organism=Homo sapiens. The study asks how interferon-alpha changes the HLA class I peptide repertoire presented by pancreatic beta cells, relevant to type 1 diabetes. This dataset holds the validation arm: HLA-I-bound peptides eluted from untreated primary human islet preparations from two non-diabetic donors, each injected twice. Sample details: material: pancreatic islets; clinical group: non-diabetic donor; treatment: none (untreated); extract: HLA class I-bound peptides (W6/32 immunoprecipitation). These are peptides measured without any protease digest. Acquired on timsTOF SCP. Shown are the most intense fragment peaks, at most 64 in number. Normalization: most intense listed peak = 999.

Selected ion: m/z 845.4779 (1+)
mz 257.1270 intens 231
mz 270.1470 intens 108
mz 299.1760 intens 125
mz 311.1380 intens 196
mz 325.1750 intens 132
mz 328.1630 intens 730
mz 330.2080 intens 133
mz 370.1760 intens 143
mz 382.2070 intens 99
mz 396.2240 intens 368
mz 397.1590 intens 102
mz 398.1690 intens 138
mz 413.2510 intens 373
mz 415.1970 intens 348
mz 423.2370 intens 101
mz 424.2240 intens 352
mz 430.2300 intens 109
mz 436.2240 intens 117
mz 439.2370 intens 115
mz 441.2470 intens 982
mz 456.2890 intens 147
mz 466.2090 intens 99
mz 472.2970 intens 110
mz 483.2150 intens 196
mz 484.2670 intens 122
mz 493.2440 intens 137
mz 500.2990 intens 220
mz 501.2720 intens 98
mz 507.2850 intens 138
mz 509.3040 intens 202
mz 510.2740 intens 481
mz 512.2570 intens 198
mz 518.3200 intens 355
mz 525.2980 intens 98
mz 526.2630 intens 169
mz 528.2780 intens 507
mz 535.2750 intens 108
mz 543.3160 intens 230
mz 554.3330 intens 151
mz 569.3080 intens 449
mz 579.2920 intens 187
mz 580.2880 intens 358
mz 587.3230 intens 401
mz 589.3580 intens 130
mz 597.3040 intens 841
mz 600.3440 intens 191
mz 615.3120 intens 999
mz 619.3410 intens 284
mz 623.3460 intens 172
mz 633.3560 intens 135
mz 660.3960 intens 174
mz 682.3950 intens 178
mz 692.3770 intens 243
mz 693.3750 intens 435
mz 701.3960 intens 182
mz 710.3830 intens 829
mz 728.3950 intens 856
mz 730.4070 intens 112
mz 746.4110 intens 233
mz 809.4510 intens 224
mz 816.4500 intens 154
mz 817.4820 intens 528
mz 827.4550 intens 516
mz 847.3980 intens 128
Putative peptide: GQAALSSLV
Match confidence: 0.99
Lower-ranked matches: none
Formula: C36H64N10O13 | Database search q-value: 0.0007 | Protein: Myocyte-specific enhancer factor 2A (MEF2A, Q02078) | Position in protein: 373-381 | Species: Homo sapiens | Neutral mass: 844.471 Da
Fragment assignments: 257.13 b3+, 311.14 b4-NH3+, 328.16 b4+, 413.25 a5+, 423.24 b5-H2O+, 424.22 b5-NH3+, 441.25 b5+, 510.27 b6-H2O+, 518.32 y5+, 528.28 b6+, 587.32 a7+, 589.36 y6+, 597.30 b7-H2O+, 615.31 b7+, 660.40 y7+, 710.38 b8-H2O+, 728.40 b8+